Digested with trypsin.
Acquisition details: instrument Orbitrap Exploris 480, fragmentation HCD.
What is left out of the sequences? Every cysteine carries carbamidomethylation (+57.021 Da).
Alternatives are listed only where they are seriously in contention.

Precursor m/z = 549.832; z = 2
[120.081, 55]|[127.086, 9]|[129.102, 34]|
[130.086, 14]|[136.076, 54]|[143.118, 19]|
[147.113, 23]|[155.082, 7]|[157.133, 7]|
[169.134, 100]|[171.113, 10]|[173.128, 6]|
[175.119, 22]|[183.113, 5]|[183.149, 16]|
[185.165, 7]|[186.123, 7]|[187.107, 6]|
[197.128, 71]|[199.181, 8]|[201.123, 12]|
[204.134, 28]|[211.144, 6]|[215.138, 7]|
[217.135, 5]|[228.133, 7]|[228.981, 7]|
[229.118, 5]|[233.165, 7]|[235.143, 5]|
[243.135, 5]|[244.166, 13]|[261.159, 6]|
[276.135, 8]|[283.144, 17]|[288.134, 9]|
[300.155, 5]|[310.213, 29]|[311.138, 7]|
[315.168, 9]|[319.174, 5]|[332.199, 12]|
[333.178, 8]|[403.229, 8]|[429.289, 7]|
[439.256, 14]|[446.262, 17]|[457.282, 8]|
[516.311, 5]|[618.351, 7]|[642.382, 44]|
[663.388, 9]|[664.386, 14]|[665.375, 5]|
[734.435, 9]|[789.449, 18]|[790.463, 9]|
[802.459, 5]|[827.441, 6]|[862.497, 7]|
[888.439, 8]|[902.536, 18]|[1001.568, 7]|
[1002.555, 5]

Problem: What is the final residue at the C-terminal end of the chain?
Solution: Lysine, written K.

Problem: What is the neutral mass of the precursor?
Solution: 1097.649 Da [(m/z − 1.00728) × 2].

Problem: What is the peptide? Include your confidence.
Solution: PVLFPVLEGK
Match probability: 99%
Lower-ranked matches: -

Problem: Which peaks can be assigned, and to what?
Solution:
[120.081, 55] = imm. F|[127.086, 9] = n/a|[129.102, 34] = y1-18|
[130.086, 14] = y1-17|[136.076, 54] = n/a|[143.118, 19] = n/a|
[147.113, 23] = y1|[155.082, 7] = n/a|[157.133, 7] = n/a|
[169.134, 100] = a2|[171.113, 10] = n/a|[173.128, 6] = n/a|
[175.119, 22] = n/a|[183.113, 5] = n/a|[183.149, 16] = n/a|
[185.165, 7] = n/a|[186.123, 7] = y2-18|[187.107, 6] = y2-17|
[197.128, 71] = b2|[199.181, 8] = n/a|[201.123, 12] = n/a|
[204.134, 28] = y2|[211.144, 6] = n/a|[215.138, 7] = int(LE-28)|
[217.135, 5] = n/a|[228.133, 7] = n/a|[228.981, 7] = n/a|
[229.118, 5] = n/a|[233.165, 7] = int(LF-28)|[235.143, 5] = n/a|
[243.135, 5] = int(LE)|[244.166, 13] = n/a|[261.159, 6] = int(LF)|
[276.135, 8] = n/a|[283.144, 17] = n/a|[288.134, 9] = n/a|
[300.155, 5] = int(LEG)|[310.213, 29] = b3|[311.138, 7] = n/a|
[315.168, 9] = y3-18|[319.174, 5] = n/a|[332.199, 12] = n/a|
[333.178, 8] = y3|[403.229, 8] = n/a|[429.289, 7] = a4|
[439.256, 14] = int(PVLE)|[446.262, 17] = y4|[457.282, 8] = b4|
[516.311, 5] = n/a|[618.351, 7] = n/a|[642.382, 44] = y6|
[663.388, 9] = n/a|[664.386, 14] = n/a|[665.375, 5] = n/a|
[734.435, 9] = n/a|[789.449, 18] = y7|[790.463, 9] = n/a|
[802.459, 5] = n/a|[827.441, 6] = n/a|[862.497, 7] = n/a|
[888.439, 8] = n/a|[902.536, 18] = y8|[1001.568, 7] = n/a|
[1002.555, 5] = n/a